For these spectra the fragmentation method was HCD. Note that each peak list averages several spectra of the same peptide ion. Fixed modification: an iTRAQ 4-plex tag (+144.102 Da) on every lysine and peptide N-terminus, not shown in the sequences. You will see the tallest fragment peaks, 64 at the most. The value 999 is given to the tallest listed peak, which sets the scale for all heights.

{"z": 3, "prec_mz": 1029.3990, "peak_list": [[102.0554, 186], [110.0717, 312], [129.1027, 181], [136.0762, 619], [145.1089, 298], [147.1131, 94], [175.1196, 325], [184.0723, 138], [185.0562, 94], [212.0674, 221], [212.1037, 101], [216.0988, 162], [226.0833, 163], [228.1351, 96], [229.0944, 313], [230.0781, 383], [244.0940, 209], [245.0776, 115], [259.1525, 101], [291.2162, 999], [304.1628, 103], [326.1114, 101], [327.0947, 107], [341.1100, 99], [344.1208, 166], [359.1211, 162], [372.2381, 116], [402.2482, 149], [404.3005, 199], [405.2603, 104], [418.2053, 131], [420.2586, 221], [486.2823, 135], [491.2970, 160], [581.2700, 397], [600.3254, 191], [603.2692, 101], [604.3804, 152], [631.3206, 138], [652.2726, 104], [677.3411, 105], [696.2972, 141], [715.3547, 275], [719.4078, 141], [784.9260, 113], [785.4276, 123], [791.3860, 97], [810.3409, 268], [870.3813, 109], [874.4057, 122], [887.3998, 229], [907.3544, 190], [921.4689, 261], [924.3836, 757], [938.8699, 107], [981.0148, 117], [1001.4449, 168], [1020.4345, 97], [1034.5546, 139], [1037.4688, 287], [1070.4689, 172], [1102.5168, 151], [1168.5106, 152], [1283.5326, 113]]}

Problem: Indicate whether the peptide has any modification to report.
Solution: Reportable modification: yes; phosphorylation on S9.

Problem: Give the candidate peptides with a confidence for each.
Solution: LNNNDGDNS(ph)YDNENDMINNDYNER
Probability: 0.85
Runners-up: LNNNDGDNSY(ph)DNENDMINNDYNER - 0.10
The peaks do not settle the modification site.

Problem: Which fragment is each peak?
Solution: {"175.1196": "y(1)", "304.1628": "y(2)", "418.2053": "y(3)", "581.2700": "y(4)", "696.2972": "y(5)", "810.3409": "y(6)", "924.3836": "y(7)", "1037.4688": "y(8)", "1168.5106": "y(9)", "1283.5326": "y(10)", "372.2381": "b(2)", "486.2823": "b(3)", "600.3254": "b(4)", "715.3547": "b(5)", "887.3998": "b(7)", "1001.4449": "b(8)", "907.3544": "y(7)-NH3", "1020.4345": "y(8)-NH3", "870.3813": "b(7)-NH3", "1070.4689": "b(9)-H3PO4", "341.1100": "int. DNE-H2O", "344.1208": "int. NND", "359.1211": "int. DNE", "102.0554": "immonium E", "136.0762": "immonium Y", "145.1089": "tag ion"}

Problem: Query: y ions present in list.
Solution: y1, y2, y3, y4, y5, y6, y7, y8, y9 and y10.

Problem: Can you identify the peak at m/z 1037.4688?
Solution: At m/z 1037.4688: y(8), corresponding to the last 8 residues (INNDYNER), charge 1+.